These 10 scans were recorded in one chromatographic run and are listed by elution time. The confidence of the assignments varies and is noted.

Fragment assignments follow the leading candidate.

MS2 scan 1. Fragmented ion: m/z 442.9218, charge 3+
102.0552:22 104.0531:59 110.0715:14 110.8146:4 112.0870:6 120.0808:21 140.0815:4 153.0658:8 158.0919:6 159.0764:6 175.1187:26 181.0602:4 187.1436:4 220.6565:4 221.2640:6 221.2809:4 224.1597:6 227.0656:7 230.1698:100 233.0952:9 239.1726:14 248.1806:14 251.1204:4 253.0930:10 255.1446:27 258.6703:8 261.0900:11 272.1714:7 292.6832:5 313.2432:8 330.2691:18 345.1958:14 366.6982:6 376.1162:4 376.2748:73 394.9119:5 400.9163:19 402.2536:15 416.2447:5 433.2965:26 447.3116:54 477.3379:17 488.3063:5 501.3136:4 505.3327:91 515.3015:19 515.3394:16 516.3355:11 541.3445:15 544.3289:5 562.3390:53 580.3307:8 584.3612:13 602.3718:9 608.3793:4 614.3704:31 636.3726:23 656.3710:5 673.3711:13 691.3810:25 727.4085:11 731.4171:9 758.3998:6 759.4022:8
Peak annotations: y1 = 376.2748, y2 = 447.3116, y2²⁺ = 224.1597, y3 = 562.3390, y4 = 691.3810, b2 = 505.3327, b3 = 636.3726, y3-H2O = 544.3289, y4-H2O = 673.3711, b2-NH3 = 488.3063, a1 = 330.2691, a2 = 477.3379, a3 = 608.3793, internal-ME-CO = 233.0952, internal-ME = 261.0900, internal-MED = 376.1162, imm. E = 102.0552, imm. M = 104.0531, imm. F = 120.0808, whole tag = 230.1698
Ranking: {"K(tmt)FMEDAK(tmt)": "70%"}

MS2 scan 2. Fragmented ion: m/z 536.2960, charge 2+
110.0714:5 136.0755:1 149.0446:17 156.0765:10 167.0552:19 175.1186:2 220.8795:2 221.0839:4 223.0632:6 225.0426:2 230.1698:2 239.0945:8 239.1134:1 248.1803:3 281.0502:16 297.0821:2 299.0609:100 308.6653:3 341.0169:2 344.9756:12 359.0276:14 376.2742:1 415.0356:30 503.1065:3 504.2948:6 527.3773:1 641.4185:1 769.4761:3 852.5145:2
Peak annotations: y1 = 156.0765, b3 = 527.3773, b4 = 641.4185, b6 = 769.4761, y2-CH4SO = 239.1134, b7-CH4SO = 852.5145, prec-CH4SO²⁺ = 504.2948, imm. H = 110.0714, whole tag = 230.1698
Ranking: {"(tmt)-ALLNAGM(ox)H": "75%"}

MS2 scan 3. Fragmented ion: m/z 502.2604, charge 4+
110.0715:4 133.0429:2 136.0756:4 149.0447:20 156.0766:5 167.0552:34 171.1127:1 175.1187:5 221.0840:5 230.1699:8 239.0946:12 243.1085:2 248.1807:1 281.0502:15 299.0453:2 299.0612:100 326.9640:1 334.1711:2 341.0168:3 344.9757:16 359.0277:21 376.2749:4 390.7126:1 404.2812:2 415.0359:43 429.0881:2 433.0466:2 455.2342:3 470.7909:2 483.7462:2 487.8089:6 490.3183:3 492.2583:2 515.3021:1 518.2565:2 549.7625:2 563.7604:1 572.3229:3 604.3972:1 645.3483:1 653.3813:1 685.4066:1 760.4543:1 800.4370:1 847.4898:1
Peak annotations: y1 = 376.2749, y2 = 490.3183, y3 = 653.3813, b4²⁺ = 334.1711, b5²⁺ = 390.7126, b6²⁺ = 455.2342, b7²⁺ = 483.7462, b8²⁺ = 563.7604, imm. H = 110.0715, imm. C(cam) = 133.0429, imm. Y = 136.0756, whole tag = 230.1699
Ranking: {"(tmt)-HQGDLEGC(cam)LNYNK(tmt)": "90%"}

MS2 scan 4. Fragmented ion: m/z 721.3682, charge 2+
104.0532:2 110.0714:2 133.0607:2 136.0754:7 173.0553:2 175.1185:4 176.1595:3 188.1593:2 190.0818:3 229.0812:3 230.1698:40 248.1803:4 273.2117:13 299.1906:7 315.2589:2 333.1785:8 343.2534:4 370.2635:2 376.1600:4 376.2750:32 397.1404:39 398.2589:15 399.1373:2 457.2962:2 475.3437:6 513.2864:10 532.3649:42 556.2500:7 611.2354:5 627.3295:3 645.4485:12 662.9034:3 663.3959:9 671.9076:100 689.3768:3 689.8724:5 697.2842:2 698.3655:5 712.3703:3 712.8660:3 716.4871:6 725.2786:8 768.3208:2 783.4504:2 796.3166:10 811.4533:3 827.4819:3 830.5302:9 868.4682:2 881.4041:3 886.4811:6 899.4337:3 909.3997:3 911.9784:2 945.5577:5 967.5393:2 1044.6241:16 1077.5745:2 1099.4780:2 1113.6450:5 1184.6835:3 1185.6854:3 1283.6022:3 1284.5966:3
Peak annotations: y1 = 175.1185, y3 = 556.2500, y8 = 1099.4780, b1 = 343.2534, b2 = 457.2962, b6 = 886.4811, y2-NH3 = 376.1600, b6-H2O = 868.4682, a1 = 315.2589, imm. Y = 136.0754, whole tag = 230.1698
Ranking: {"(tmt)-LNINSDYW(diox)R": "35%"}

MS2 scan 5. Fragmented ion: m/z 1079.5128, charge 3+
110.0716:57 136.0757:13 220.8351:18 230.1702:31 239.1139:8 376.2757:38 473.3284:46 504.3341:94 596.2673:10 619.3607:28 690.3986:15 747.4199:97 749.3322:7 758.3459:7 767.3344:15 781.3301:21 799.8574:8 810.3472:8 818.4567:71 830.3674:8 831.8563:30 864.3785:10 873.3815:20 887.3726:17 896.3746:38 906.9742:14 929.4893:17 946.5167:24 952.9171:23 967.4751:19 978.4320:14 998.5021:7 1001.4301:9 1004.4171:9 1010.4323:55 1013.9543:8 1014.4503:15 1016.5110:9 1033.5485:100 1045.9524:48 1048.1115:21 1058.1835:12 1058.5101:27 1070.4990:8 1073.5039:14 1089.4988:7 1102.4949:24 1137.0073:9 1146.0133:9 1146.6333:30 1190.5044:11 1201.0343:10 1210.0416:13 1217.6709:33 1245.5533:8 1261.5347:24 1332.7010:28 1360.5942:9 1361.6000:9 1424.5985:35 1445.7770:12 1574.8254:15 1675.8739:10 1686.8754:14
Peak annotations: y1 = 376.2757, y2 = 504.3341, y3 = 619.3607, y4 = 690.3986, y5 = 747.4199, y6 = 818.4567, y7 = 946.5167, y8 = 1033.5485, y9 = 1146.6333, y10 = 1217.6709, y11 = 1332.7010, y12 = 1445.7770, y13 = 1574.8254, y14 = 1675.8739, y15²⁺ = 906.9742, b6 = 758.3459, b7 = 873.3815, b8 = 1004.4171, b9 = 1190.5044, b10 = 1261.5347, b11 = 1424.5985, b12²⁺ = 781.3301, b13²⁺ = 831.8563, b14²⁺ = 896.3746, b15²⁺ = 952.9171, b16²⁺ = 1010.4323, b17²⁺ = 1045.9524, b18²⁺ = 1102.4949, b19²⁺ = 1146.0133, b20²⁺ = 1210.0416, b21²⁺ = 1245.5533, y7-NH3 = 929.4893, b11-CH4SO = 1360.5942, b14-H2O²⁺ = 887.3726, b16-H2O²⁺ = 1001.4301, b19-H2O²⁺ = 1137.0073, b20-H2O²⁺ = 1201.0343, prec-CH4SO³⁺ = 1058.1835, prec-H2O³⁺ = 1073.5039, internal-HT = 239.1139, imm. H = 110.0716, imm. Y = 136.0757, whole tag = 230.1702, prec-CH4SO³⁺ M+1 = 1058.5101, b11-CH4SO M+1 = 1361.6000
Ranking: {"M(ox)EPLRDDMWAYHTELDALSQAGADQK(tmt)": "95%"}

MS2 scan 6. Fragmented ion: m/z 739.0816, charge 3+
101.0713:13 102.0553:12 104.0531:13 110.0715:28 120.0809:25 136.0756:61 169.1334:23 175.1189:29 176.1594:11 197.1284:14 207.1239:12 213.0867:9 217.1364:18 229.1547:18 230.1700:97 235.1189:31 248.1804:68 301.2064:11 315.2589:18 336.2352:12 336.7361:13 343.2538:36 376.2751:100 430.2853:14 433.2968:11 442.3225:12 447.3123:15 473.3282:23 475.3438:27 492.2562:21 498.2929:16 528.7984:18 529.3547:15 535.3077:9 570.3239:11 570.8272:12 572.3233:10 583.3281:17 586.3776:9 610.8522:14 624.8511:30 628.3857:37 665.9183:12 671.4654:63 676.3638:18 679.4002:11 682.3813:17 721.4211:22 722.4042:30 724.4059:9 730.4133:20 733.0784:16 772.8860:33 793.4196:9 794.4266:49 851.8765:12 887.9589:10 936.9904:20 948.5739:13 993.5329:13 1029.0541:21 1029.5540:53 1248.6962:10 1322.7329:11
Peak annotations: y1 = 376.2751, y2 = 475.3438, y4 = 671.4654, y4²⁺ = 336.2352, y12²⁺ = 794.4266, y15²⁺ = 936.9904, b1 = 343.2538, b2 = 442.3225, b4 = 628.3857, a1 = 315.2589, prec-H2O³⁺ = 733.0784, imm. E = 102.0553, imm. Y = 136.0756, whole tag = 230.1700
Ranking: {"(tmt)-IVADLSTTEYAEPVVK(tmt) with a sodium ion in place of a proton (+21.982 Da); the site is not settled": "40%"}

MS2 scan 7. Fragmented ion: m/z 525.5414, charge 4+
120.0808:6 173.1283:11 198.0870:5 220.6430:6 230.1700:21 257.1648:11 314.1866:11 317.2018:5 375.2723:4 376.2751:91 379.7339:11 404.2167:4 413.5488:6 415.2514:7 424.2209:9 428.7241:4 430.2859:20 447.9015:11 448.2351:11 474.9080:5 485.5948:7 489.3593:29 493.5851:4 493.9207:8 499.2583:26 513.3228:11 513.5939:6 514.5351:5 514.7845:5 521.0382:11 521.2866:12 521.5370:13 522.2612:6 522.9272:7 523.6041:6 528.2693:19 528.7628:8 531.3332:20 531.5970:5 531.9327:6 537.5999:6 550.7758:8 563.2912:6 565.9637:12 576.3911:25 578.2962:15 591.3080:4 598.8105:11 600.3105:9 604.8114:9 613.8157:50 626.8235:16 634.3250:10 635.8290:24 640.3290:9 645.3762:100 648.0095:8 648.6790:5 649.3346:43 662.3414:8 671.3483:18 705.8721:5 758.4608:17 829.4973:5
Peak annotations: y1 = 376.2751, y2 = 489.3593, y3 = 576.3911, y9²⁺ = 550.7758, y10²⁺ = 600.3105, y11²⁺ = 635.8290, y12²⁺ = 671.3483, b1 = 317.2018, b2 = 430.2859, b3 = 531.3332, b4 = 645.3762, b5 = 758.4608, b6 = 829.4973, y10-H2O²⁺ = 591.3080, y11-H2O²⁺ = 626.8235, y12-H2O²⁺ = 662.3414, b3-H2O = 513.3228, prec-H2O⁴⁺ = 521.0382, prec-NH3⁴⁺ = 521.2866, whole tag = 230.1700, prec-NH3⁴⁺ M+1 = 521.5370
Ranking: {"(tmt)-SLTNLAAVAEAGGTSLK(tmt) with a calcium ion in place of two protons (+37.947 Da) (unlocalised)": "90%"}

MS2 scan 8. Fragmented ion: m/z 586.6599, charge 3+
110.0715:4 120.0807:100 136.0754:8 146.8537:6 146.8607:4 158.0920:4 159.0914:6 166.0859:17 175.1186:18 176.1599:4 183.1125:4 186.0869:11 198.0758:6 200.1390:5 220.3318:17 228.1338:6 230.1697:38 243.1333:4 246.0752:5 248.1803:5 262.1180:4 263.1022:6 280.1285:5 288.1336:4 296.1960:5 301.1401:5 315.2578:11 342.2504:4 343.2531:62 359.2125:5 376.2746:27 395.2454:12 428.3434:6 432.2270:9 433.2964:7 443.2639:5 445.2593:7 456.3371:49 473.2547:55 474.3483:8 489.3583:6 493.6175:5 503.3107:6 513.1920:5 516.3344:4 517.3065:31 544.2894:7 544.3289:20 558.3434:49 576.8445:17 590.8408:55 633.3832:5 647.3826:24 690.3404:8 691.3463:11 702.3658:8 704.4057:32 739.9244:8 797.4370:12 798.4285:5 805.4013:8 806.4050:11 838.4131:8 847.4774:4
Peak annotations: y1 = 166.0859, y2 = 280.1285, b2 = 432.2270, b3²⁺ = 395.2454, b5²⁺ = 517.3065, b6²⁺ = 590.8408, b7²⁺ = 647.3826, b8²⁺ = 704.4057, b9²⁺ = 739.9244, y2-H2O = 262.1180, y2-NH3 = 263.1022, imm. F = 120.0807, whole tag = 230.1697
Ranking: {"(tmt)-SDK(tmt)PFFINANF": "99%"}

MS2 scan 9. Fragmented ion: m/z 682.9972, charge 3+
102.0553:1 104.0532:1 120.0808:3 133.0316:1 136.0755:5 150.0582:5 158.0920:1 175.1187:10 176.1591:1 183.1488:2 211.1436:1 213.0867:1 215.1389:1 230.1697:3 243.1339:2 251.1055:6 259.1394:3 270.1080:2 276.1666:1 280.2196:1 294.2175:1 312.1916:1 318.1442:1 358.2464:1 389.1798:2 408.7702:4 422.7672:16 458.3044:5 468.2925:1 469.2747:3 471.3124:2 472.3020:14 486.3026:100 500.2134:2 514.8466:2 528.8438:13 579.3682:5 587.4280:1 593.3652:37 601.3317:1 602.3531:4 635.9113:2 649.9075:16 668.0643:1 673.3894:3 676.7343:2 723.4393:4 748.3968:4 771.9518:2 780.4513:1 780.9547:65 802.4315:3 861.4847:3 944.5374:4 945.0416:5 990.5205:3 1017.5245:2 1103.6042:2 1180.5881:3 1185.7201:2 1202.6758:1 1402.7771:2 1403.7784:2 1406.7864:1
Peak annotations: y1 = 150.0582, y2 = 251.1055, b2 = 471.3124, b3 = 602.3531, b4 = 673.3894, b5 = 802.4315, b7 = 1017.5245, b8 = 1180.5881, imm. E = 102.0553, imm. M = 104.0532, imm. F = 120.0808, imm. Y = 136.0755, whole tag = 230.1697
Ranking: {"(tmt)-QLMAESQYPDGFTVTM": "90%"}

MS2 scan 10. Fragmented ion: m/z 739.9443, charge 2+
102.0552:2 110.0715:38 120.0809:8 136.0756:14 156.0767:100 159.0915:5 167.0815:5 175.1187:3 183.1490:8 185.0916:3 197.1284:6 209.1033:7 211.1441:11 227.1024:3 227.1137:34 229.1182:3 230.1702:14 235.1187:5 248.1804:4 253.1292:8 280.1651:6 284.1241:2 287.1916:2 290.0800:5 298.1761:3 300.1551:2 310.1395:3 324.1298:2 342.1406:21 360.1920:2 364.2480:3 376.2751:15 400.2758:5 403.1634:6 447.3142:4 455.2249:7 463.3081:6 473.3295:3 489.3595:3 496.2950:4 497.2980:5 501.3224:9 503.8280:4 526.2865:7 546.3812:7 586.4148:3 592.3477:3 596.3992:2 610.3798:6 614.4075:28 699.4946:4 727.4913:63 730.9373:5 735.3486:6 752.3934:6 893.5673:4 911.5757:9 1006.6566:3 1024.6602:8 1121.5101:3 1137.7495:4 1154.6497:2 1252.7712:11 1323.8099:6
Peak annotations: y1 = 156.0767, y2 = 227.1137, y3 = 342.1406, y4 = 455.2249, y7 = 752.3934, b1 = 287.1916, b2 = 400.2758, b3 = 501.3224, b4 = 614.4075, b5 = 727.4913, b7 = 911.5757, b8 = 1024.6602, b9 = 1137.7495, b10 = 1252.7712, b11 = 1323.8099, y2-H2O = 209.1033, y3-H2O = 324.1298, b4-H2O = 596.3992, b7-H2O = 893.5673, b8-H2O = 1006.6566, a3 = 473.3295, a4 = 586.4148, a5 = 699.4946, prec-H2O²⁺ = 730.9373, internal-PS-H2O = 167.0815, internal-LP-CO = 183.1490, internal-PS = 185.0916, internal-LP = 211.1441, internal-ID = 229.1182, internal-LPS-H2O = 280.1651, internal-LPS = 298.1761, internal-IDA = 300.1551, internal-PSLID = 526.2865, imm. H = 110.0715, whole tag = 230.1702
Ranking: {"(tmt)-GLTLLPSLIDAH": "99%"}

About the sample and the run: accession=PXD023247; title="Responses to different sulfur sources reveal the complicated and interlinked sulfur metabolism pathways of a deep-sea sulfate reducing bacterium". Organism: Oceanidesulfovibrio marinus. The sample: run type: fraction series; strain: CS1; material: cells. Proteolysis was carried out with trypsin. Recorded with HCD fragmentation (instrument: Q Exactive Plus).